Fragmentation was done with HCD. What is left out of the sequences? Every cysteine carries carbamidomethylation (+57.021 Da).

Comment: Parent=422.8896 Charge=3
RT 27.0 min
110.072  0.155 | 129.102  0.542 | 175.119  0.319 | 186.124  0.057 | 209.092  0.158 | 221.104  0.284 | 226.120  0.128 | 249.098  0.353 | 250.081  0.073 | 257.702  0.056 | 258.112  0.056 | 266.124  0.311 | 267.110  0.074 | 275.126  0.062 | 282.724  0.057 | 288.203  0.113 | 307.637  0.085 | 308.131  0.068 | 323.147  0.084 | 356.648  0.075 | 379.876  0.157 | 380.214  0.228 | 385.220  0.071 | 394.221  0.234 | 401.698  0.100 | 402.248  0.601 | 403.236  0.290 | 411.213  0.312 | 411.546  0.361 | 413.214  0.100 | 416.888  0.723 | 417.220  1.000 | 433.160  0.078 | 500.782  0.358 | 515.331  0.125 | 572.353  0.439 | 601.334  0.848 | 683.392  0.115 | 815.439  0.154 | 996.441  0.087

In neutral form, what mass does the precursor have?
A neutral mass of 1265.647 Da follows from (m/z − 1.00728) × 3.

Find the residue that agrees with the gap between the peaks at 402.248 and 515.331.
Gap of 113.083 observed, consistent with residue mass 113.084 for leucine or isoleucine (L/I).

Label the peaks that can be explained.
ion	m/z
y1+ +R	175.119
y2+ +I	288.203
y3+ +N	402.248
y4+ +I	515.331
y5+ +G	572.353
y7+ +DQ	815.439
y9++ +GK	500.782
y10+++ +H	379.876
b2+ +EH	267.110
y3-NH3+	385.220
y6-NH3+	683.392
b2-H2O+	249.098
b5-H2O++	275.126
precursor-H2O+++	416.888
precursor-NH3+++	417.220
internal-GK	186.124
internal-QGIN	413.214
imm(H)	110.072

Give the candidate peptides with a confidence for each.
EHGKDQGINIR - 0.99